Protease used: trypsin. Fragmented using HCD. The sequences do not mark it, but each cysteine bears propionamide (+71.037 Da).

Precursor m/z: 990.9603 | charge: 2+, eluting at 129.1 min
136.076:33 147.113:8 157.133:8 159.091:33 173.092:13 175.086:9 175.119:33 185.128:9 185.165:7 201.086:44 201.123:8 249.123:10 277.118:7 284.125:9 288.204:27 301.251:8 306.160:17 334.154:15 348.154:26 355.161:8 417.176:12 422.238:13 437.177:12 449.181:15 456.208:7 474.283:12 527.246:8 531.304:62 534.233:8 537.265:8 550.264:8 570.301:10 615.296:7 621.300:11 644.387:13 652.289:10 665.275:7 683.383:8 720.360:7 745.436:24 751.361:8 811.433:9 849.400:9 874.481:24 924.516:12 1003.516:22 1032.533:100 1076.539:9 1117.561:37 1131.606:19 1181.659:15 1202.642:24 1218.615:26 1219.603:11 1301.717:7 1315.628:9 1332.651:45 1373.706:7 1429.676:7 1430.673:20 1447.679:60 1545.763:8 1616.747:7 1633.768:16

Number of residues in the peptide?
16 amino acid residues.

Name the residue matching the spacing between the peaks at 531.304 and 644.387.
The separation is 113.083, consistent with leucine or isoleucine (L/I) at residue mass 113.084.

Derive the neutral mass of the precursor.
Take the m/z, subtract 1.00728, multiply what remains by 2, and you get 1979.906 Da.

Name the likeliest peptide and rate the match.
AEFWDNTNEETIGWLR, almost certain, 99%

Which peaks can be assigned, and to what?
ion	m/z
y4	531.304
y12	1447.679
y11	1332.651
b2	201.086
y9	1117.561
immonium W	159.091
y1	175.119
y2	288.204
b3	348.154
y10	1218.615
y6	745.436
y7	874.481
y8	1003.516
internal FW-28	306.160
y13	1633.768
internal FW	334.154
internal FWD	449.181
a2	173.092
y5	644.387
y3	474.283
internal EF-28	249.123
y11-17	1315.628
b4	534.233
y13-17	1616.747
y12-18	1429.676
internal EF	277.118

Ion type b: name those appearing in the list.
b2, b3 and b4.

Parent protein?
Chloroplast light harvesting protein (PANT1444_LOCUS19398, A0A7S0I1R4, Phaeocystis antarctica), residues 58 to 73.